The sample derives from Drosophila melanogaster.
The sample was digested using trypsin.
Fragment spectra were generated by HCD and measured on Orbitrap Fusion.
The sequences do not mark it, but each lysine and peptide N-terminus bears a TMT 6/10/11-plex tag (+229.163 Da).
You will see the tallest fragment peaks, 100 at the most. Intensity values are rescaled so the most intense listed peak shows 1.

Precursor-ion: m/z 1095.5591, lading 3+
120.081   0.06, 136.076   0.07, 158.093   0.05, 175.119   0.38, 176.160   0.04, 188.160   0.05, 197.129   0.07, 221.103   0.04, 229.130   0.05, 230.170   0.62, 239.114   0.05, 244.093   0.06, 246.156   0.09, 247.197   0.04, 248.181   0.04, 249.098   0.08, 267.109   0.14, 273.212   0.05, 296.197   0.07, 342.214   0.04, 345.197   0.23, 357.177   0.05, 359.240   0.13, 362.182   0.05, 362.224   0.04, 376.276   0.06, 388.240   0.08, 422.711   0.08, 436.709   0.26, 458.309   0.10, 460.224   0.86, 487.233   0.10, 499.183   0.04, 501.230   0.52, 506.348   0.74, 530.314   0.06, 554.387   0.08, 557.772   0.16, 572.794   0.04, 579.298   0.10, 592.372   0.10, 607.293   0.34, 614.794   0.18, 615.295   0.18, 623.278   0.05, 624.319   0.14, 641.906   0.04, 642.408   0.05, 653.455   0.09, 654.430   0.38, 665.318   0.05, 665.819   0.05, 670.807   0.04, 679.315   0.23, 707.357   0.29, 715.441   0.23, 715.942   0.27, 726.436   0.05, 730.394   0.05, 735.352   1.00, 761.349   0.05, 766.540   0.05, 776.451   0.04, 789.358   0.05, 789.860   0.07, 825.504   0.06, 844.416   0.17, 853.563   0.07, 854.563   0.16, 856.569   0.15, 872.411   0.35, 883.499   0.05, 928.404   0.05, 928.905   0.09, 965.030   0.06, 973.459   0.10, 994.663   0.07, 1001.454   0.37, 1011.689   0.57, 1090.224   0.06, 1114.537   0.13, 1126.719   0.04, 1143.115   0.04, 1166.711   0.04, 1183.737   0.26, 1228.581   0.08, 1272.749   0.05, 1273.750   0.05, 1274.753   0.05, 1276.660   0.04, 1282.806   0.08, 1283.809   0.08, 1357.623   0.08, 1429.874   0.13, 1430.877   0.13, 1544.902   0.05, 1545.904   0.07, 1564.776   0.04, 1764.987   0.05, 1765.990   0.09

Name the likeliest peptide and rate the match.
DDFQHELNEYGYDFVGDKPVVLAR
Reliability: near certain, 99%

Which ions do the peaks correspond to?
| m/z | ion |
|---|---|
| 735.352 | b4 |
| 460.224 | b2 |
| 506.348 | y7^2+ |
| 230.170 | cleaved tag |
| 1011.689 | y7 |
| 501.230 | b6^2+ |
| 654.430 | y6 |
| 175.119 | y1 |
| 1001.454 | b6 |
| 872.411 | b5 |
| 607.293 | b3 |
| 707.357 | a4 |
| 715.942 | y11^2+ isotope |
| 1183.737 | y9 |
| 436.709 | b5^2+ |
| 715.441 | y11^2+ |
| 679.315 | b9^2+ |
| 345.197 | b1 |
| 614.794 | b8^2+ |
| 615.295 | b8^2+ isotope |
| 844.416 | a5 |
| 557.772 | b7^2+ |
| 267.109 | internal HE |
| 1114.537 | b7 |
| 1430.877 | y11 isotope |
| 1429.874 | y11 |
| 359.240 | y3 |
| 579.298 | a3 |
| 973.459 | a6 |
| 592.372 | y9^2+ |
| 458.309 | y4 |
| 653.455 | internal KPVV |
| 928.905 | b13^2+ isotope |
| 246.156 | y2 |
| 1765.990 | y14 isotope |
| 249.098 | internal HE-H2O |
| 1283.809 | y10 isotope |
| 1282.806 | y10 |
| 1228.581 | b8 |
| 554.387 | internal KPV |
| 1357.623 | b9 |
| 994.663 | y7-NH3 |
| 136.076 | Y immonium |
| 789.860 | b11^2+ isotope |
| 197.129 | internal PV |
| 1545.904 | y12 isotope |
| 296.197 | internal PVV |
| 530.314 | internal GDK |
| 244.093 | internal NE |
| 120.081 | F immonium |
| 1764.987 | y14 |
| 1544.902 | y12 |
| 928.404 | b13^2+ |
| 789.358 | b11^2+ |
| 239.114 | internal HE-CO |
| 158.093 | y1-NH3 |
| 642.408 | y10^2+ isotope |
| 229.130 | y2-NH3 |
| 357.177 | internal ELN |
| 342.214 | y3-NH3 |
| 641.906 | y10^2+ |
| 1126.719 | y8 |
| 1166.711 | y9-NH3 |
| 670.807 | b9-NH3^2+ |
| 499.183 | internal YGYD |

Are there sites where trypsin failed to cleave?
Missed cleavages: none.

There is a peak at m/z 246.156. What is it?
It is y2 at m/z 246.156: the last 2 residues (AR), charge 1+.